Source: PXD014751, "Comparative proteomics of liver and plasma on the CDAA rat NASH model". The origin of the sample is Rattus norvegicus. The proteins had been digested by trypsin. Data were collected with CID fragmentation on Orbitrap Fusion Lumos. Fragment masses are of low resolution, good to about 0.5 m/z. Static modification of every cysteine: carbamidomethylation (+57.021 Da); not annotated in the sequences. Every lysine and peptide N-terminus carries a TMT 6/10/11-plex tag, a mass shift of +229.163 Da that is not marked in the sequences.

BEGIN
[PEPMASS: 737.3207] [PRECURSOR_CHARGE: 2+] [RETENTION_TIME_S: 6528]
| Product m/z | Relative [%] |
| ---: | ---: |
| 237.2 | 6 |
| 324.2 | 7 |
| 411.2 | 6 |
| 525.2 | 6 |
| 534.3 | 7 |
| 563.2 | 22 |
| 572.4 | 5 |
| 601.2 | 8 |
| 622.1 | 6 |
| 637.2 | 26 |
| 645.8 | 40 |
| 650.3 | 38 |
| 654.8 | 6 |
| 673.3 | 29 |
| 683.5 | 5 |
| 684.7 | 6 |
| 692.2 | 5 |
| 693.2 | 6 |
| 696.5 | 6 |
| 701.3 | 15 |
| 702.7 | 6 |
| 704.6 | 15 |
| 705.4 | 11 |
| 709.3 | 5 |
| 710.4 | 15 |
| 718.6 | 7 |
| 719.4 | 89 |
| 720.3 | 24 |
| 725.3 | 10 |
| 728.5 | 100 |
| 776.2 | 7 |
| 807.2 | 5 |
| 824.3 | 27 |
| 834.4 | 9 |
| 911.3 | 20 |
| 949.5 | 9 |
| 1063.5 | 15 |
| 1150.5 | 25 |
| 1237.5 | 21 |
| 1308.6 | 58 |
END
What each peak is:
ion	m/z
y2	237.2
y3	324.2
y4	411.2
y5	525.2
b3	563.2
y6-H2O	622.1
b4	650.3
y7-H2O	709.3
a5	719.4
precursor-H2O 2+	728.5
y8-NH3	807.2
y8	824.3
b6	834.4
y9	911.3
b7	949.5
b8	1063.5
b9	1150.5
b10	1237.5
b11	1308.6
First choice: GFESPSDNSSAM[Oxidation] [99%]
Modifications: oxidation on M12
Formula: C57[13C]4H93N14[15N]O25S
Calculated monoisotopic mass: 1472.6292 Da
Cleavages seen: 8 of 11
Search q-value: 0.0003
Neutral mass: 1472.627 Da
Order not fixed by the main ion series: G1-E3, P5-S6